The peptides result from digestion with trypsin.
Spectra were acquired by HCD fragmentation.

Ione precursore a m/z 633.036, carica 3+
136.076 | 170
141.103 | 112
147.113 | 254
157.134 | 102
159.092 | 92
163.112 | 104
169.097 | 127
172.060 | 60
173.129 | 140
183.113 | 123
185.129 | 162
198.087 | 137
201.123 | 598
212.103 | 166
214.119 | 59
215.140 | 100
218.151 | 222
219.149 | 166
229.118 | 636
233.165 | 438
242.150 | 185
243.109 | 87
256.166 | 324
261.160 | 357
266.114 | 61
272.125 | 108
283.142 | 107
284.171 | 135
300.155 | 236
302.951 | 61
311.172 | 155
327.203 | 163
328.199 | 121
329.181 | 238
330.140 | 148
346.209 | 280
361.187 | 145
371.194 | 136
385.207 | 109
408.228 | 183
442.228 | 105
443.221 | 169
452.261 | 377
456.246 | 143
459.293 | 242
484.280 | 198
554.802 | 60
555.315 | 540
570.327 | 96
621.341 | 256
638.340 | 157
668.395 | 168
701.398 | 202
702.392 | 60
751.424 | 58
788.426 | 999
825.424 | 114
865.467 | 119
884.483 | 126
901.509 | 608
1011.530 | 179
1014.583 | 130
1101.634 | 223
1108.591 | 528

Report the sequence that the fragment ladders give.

A precursor at m/z 633.036 with charge 3+ means a neutral mass of 1896.086 Da.

y series read C-terminus first; origin at water plus a proton (19.018):
y1 147.113: +128.095 = K
y2 218.151: +71.038 = A
y3 346.209: +128.058 = Q
y4 459.293: +113.084 = L/I
y6 701.398: +242.105 = tentatively N + Q, order unknown
y7 788.426: +87.028 = S
y8 901.509: +113.083 = L/I
y9 1014.583: +113.074 = L/I
y10 1101.634: +87.051 = S
From: last y ion; to: whole peptide (MH+); difference: 795.46 = a gap that this step does not resolve

In the b series, reading runs from the N-terminus and begins at a proton (1.007):
b2 229.118: +228.111 = tentatively D + L/I, or E + V, or M + P, order unknown
b3 300.155: +71.037 = A
b4 371.194: +71.039 = A
b5 484.280: +113.086 = L/I
b6 555.315: +71.035 = A
b7 668.395: +113.080 = L/I

Joining the ladders at b 668.395 and y 1101.634: 128.07 = Q

Combined: {228.111}AALALQSLLS{242.105}LQAK. These steps give only the mass of each gap. I and L are not distinguished.

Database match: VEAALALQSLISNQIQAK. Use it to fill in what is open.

228.111 Da is VE, whose residues add up to 228.111.
242.105 Da is NQ, whose residues add up to 242.102.
The peptide's calculated mass is 1896.068 Da.

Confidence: 0.90
Peak identities:
* 788.426 = y7
* 229.118 = b2
* 901.509 = y8
* 201.123 = a2
* 555.315 = b6
* 256.166 = internal AAL
* 346.209 = y3
* 147.113 = y1
* 459.293 = y4
* 329.181 = y3-NH3
* 300.155 = b3
* 1101.634 = y10
* 218.151 = y2
* 701.398 = y6
* 484.280 = b5
* 242.150 = internal LQ
* 668.395 = b7
* 327.203 = internal AALA
* 185.129 = internal AL
* 330.140 = internal SNQ
* 371.194 = b4
* 1014.583 = y9
* 884.483 = y8-NH3
* 328.199 = y3-H2O
* 385.207 = internal EAAL
* 272.125 = internal EAA
* 157.134 = internal AL-CO
* 570.327 = y5-NH3
* 243.109 = internal NQ